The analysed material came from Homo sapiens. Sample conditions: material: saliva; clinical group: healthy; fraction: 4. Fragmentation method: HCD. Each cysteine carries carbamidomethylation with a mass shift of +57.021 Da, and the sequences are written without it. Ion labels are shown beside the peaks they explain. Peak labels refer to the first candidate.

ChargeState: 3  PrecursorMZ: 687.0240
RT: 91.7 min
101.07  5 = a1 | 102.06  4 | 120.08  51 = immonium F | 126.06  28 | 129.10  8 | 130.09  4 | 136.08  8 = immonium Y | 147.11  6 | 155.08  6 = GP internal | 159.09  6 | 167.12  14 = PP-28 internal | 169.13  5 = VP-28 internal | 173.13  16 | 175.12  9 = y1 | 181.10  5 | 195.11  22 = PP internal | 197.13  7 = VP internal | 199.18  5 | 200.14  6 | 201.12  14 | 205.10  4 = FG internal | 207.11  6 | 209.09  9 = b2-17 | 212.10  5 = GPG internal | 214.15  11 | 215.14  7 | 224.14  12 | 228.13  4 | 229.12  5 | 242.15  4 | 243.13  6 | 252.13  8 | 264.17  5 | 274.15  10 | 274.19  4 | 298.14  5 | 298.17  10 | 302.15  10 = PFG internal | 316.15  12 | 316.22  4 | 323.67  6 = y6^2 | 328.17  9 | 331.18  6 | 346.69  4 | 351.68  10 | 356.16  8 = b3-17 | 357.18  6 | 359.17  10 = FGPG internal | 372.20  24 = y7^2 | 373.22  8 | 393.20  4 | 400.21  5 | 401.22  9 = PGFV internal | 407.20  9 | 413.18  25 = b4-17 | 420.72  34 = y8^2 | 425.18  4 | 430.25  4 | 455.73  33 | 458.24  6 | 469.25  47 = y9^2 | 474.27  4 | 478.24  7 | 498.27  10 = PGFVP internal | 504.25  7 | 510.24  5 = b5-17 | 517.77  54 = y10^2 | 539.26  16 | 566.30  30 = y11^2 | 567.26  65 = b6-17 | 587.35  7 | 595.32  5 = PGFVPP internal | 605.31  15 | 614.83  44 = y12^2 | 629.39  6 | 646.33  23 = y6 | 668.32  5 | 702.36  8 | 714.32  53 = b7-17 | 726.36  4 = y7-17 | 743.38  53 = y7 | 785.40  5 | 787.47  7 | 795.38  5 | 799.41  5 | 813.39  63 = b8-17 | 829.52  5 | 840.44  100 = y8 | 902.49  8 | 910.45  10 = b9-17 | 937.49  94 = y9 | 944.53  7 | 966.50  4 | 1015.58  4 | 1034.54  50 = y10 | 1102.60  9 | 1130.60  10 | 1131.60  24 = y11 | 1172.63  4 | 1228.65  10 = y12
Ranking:
1) QPFGPGFVPPPPPPPYGPGR as its M+1 isotope (confidence 0.80)
2) Q[Deamidated]PFGPGFVPPPPPPPYGPGR (confidence 0.10)
Either deamidation, or the instrument picked a heavier isotope.
Source protein: Submaxillary gland androgen-regulated protein 3B (SMR3B, P02814); Position in protein: 39-58; Taxon: Homo sapiens; Measured neutral mass: 2058.050 Da (M+1 peak)